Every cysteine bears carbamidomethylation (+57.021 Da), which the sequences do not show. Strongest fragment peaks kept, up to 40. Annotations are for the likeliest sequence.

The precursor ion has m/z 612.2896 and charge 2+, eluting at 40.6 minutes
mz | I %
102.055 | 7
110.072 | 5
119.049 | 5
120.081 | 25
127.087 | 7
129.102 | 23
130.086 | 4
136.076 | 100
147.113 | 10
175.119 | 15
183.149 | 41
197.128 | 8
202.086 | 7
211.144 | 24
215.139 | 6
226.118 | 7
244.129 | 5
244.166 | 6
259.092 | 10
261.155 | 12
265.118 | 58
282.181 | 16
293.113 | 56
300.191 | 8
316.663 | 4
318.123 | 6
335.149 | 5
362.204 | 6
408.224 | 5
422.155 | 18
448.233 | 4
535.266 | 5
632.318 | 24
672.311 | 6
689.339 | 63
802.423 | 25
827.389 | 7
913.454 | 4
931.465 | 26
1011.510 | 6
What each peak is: y_1 (175.119), y_2 (335.149), y_3 (448.233), y_4 (535.266), y_5 (632.318), y_5++ (316.663), y_6 (689.339), y_7 (802.423), y_8 (931.465), b_2 (293.113), b_3 (422.155), y_2-NH3 (318.123), y_6-NH3 (672.311), y_8-H2O (913.454), a_2 (265.118), internal EE (259.092), immonium E (102.055), immonium Y (136.076)
Top candidate: YEEIGPSICR (very high)
Chemical formula: C52H82N14O18S
Theoretical neutral mass: 1222.5652 Da
Precursor error: -0.5 ppm
Cleavages seen: 8 of 9

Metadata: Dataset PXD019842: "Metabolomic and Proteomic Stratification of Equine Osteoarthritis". The sample material stems from Equus caballus. Digestion protease: trypsin. Acquisition was done on Q Exactive.